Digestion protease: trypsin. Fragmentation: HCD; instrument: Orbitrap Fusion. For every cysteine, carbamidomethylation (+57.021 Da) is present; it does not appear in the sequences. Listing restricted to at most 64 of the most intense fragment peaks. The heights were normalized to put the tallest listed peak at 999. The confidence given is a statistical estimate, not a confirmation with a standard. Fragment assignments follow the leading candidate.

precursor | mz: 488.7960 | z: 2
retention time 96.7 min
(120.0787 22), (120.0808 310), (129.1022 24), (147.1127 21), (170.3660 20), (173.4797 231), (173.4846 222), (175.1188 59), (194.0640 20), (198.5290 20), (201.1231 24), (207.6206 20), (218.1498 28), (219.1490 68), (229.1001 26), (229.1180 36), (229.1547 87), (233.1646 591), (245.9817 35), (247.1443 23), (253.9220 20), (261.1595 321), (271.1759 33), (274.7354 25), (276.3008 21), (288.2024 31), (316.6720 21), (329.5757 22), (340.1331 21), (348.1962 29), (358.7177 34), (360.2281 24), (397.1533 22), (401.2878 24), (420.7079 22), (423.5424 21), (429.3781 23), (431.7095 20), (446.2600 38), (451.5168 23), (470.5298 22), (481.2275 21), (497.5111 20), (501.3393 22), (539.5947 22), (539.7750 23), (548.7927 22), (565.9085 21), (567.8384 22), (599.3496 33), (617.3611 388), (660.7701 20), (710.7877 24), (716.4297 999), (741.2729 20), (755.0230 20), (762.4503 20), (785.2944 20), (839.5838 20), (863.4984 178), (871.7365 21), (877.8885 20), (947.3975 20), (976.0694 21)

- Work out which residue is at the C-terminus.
  Arginine, symbol R.

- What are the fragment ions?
  y1 +R (175.1188), y2 +L (288.2024), y3 +I (401.2878), y5 +ES (617.3611), y6 +V (716.4297), y6++ (358.7177), y7 +F (863.4984), b2 +LF (261.1595), b3 +V (360.2281), y2-NH3 (271.1759), y5-H2O (599.3496), a2 (233.1646), internal SI (201.1231), internal FV-CO (219.1490), internal VE (229.1180), internal FV (247.1443), Imm-F (120.0808)

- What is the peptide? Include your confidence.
  1) LFVESILR (confidence 99%)

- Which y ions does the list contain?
  y1, y2, y3, y5, y6 and y7.